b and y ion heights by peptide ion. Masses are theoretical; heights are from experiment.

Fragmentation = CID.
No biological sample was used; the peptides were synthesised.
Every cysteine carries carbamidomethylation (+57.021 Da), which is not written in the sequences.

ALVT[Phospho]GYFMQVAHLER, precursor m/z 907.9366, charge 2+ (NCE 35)
[
304.162[80] (y2)
417.246[200] (y3)
465.211[30] (b4)
492.258[20] (y8++)
522.232[50] (b5)
554.305[550] (y4)
565.792[40] (y9++)
625.342[710] (y5)
647.324[40] (y10++)
675.835[540] (y11++)
685.296[80] (b6)
699.817[10] (b12++)
724.410[430] (y6)
756.359[60] (b13++)
815.876[80] (y13++)
820.881[20] (b14++)
832.364[80] (b7)
852.469[460] (y7)
872.418[70] (y14++)
963.405[20] (b8)
983.509[480] (y8)
1091.463[40] (b9)
1130.578[1000] (y9)
1190.532[70] (b10)
1261.569[60] (b11)
1293.641[170] (y10)
1350.662[420] (y11)
1398.628[90] (b12)
1511.712[70] (b13)
1531.676[20] (y12)
1640.754[90] (b14)
]

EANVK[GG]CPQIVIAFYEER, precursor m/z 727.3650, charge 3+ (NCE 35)
[
304.162[80] (y2)
315.130[60] (b3)
372.172[40] (y5++)
407.690[40] (y6++)
414.198[130] (b4)
433.204[250] (y3)
457.213[30] (b7++)
464.232[70] (y7++)
513.766[90] (y8++)
521.243[80] (b8++)
570.308[90] (y9++)
577.785[190] (b9++)
596.267[590] (y4)
627.319[510] (b10++)
634.338[70] (y10++)
656.336[300] (b5)
682.864[280] (y11++)
683.861[480] (b11++)
719.380[140] (b12++)
743.336[1000] (y5)
762.879[140] (y12++)
792.914[200] (b13++)
814.373[850] (y6)
816.367[290] (b6)
874.445[80] (b14++)
883.948[400] (y13++)
913.420[60] (b7)
927.457[640] (y7)
933.483[90] (y14++)
938.967[60] (b15++)
990.504[170] (y15++)
1003.488[70] (b16++)
1026.023[40] (y16++)
1026.526[370] (y8)
1041.478[40] (b8)
1139.609[60] (y9)
1154.562[50] (b9)
1253.631[40] (b10)
]

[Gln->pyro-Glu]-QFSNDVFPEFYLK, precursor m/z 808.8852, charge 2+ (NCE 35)
[
260.197[10] (y2)
423.260[40] (y3)
460.183[20] (b4)
570.329[40] (y4)
575.210[590] (b5)
636.319[10] (y10++)
674.278[660] (b6)
679.835[30] (y11++)
699.371[20] (y5)
796.424[860] (y6)
821.346[190] (b7)
918.399[10] (b8)
943.492[1000] (y7)
1042.561[70] (y8)
1047.442[10] (b9)
1157.588[20] (y9)
1194.510[40] (b10)
1357.573[40] (b11)
1358.663[30] (y11)
1470.658[30] (b12)
]

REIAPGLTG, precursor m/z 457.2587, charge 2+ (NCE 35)
[
177.087[220] (y2)
369.219[80] (b7++)
399.235[30] (b3)
419.743[1000] (b8++)
444.245[260] (y5)
470.272[290] (b4)
515.282[30] (y6)
624.346[20] (b6)
737.430[560] (b7)
]

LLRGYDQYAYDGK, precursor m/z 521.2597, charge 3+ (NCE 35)
[
204.134[120] (y2)
227.175[40] (b2)
241.616[10] (y4++)
277.134[60] (y5++)
302.184[40] (b5++)
319.161[70] (y3)
358.666[250] (y6++)
359.698[310] (b6++)
383.277[40] (b3)
422.695[90] (y7++)
423.727[310] (b7++)
440.298[80] (b4)
480.209[140] (y8++)
482.225[690] (y4)
505.259[610] (b8++)
540.777[130] (b9++)
553.262[1000] (y5)
561.741[50] (y9++)
590.251[90] (y10++)
603.361[220] (b5)
622.309[110] (b10++)
668.302[310] (y11++)
679.822[440] (b11++)
708.333[160] (b12++)
716.325[620] (y6)
718.388[280] (b6)
724.844[90] (y12++)
844.384[40] (y7)
846.447[250] (b7)
959.411[20] (y8)
1009.510[20] (b8)
]

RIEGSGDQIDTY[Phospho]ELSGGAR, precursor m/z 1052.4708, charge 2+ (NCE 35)
[
360.199[30] (y4)
399.235[120] (b3)
447.231[50] (y5)
456.257[10] (b4)
543.289[40] (b5)
560.315[90] (y6)
586.781[10] (b11++)
600.310[30] (b6)
689.358[40] (y7)
715.337[1000] (b7)
752.819[10] (y13++)
772.817[10] (b13++)
829.359[30] (b14++)
843.396[90] (b8)
853.357[30] (y16++)
872.875[10] (b15++)
901.386[20] (b16++)
917.878[20] (y17++)
929.896[50] (b17++)
932.387[50] (y8)
956.480[140] (b9)
965.415[50] (b18++)
1033.435[760] (y9)
1071.506[560] (b10)
1148.462[150] (y10)
1172.554[10] (b11)
1261.546[80] (y11)
1389.605[80] (y12)
1415.584[10] (b12)
1504.632[40] (y13)
1544.626[110] (b13)
1561.653[50] (y14)
1648.685[20] (y15)
1657.711[50] (b14)
1705.707[170] (y16)
1801.764[20] (b16)
1834.749[10] (y17)
1929.823[50] (b18)
1947.833[20] (y18)
]

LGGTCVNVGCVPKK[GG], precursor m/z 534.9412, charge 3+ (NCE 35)
[
171.113[30] (b2)
228.134[20] (b3)
243.655[90] (y3++)
261.156[50] (y1)
293.190[40] (y4++)
329.182[10] (b4)
373.205[100] (y5++)
389.251[40] (y2)
401.716[260] (y6++)
451.250[90] (y7++)
486.303[1000] (y3)
489.213[50] (b5)
508.271[190] (y8++)
557.805[140] (y9++)
585.372[190] (y4)
588.281[140] (b6)
637.821[150] (y10++)
671.834[30] (b13++)
688.345[150] (y11++)
702.324[190] (b7)
716.855[270] (y12++)
745.403[940] (y5)
801.392[100] (b8)
802.424[260] (y6)
858.414[50] (b9)
901.492[10] (y7)
1018.444[120] (b10)
1117.513[20] (b11)
]

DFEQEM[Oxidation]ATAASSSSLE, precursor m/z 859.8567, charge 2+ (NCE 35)
[
261.145[40] (y2)
348.177[50] (y3)
392.145[60] (b3)
435.209[70] (y4)
520.204[60] (b4)
522.241[150] (y5)
609.273[660] (y6)
649.246[160] (b5)
680.310[1000] (y7)
751.347[680] (y8)
796.282[300] (b6)
852.395[120] (y9)
867.319[50] (b7)
923.432[220] (y10)
968.367[470] (b8)
1039.404[810] (b9)
1070.467[160] (y11)
1110.441[880] (b10)
1197.473[220] (b11)
1199.510[150] (y12)
1284.505[40] (b12)
1327.568[80] (y13)
1371.537[50] (b13)
1458.569[40] (b14)
]

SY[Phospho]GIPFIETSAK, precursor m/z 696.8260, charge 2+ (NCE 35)
[
331.069[70] (b2)
388.090[160] (b3)
406.230[10] (y4)
501.174[390] (b4)
535.272[60] (y5)
598.227[10] (b5)
648.356[30] (y6)
745.296[10] (b6)
795.425[20] (y7)
858.380[30] (b7)
892.477[1000] (y8)
1005.562[10] (y9)
1062.583[60] (y10)
]

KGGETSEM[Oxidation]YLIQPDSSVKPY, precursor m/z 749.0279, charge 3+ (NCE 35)
[
279.134[180] (y2)
280.637[20] (b6++)
407.229[110] (y3)
446.724[200] (y8++)
500.208[20] (b9++)
506.297[20] (y4)
510.753[60] (y9++)
556.750[120] (b10++)
560.267[20] (b6)
567.295[40] (y10++)
593.329[20] (y5)
613.292[300] (b11++)
623.838[10] (y11++)
677.321[300] (b12++)
680.361[90] (y6)
689.310[20] (b7)
725.848[30] (b13++)
783.361[80] (b14++)
795.388[20] (y7)
826.877[40] (b15++)
836.345[20] (b8)
870.393[30] (b16++)
892.441[600] (y8)
919.927[340] (b17++)
983.975[1000] (b18++)
999.409[40] (b9)
1001.969[40] (y17++)
1020.500[120] (y9)
1032.501[30] (b19++)
1112.493[130] (b10)
1133.584[40] (y10)
1225.577[130] (b11)
1353.635[120] (b12)
]

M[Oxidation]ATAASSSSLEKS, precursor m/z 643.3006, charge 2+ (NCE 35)
[
219.080[333] (b2)
234.145[111] (y2)
320.127[139] (b3)
325.671[361] (y6++)
363.187[111] (y3)
391.165[111] (b4)
462.202[222] (b5)
476.271[83] (y4)
534.264[56] (y11++)
549.234[83] (b6)
563.304[194] (y5)
590.779[250] (b12++)
650.336[111] (y6)
723.298[56] (b8)
737.368[333] (y7)
810.330[28] (b9)
824.400[1000] (y8)
895.437[944] (y9)
923.414[83] (b10)
966.474[778] (y10)
1052.456[583] (b11)
1067.521[667] (y11)
1138.559[28] (y12)
]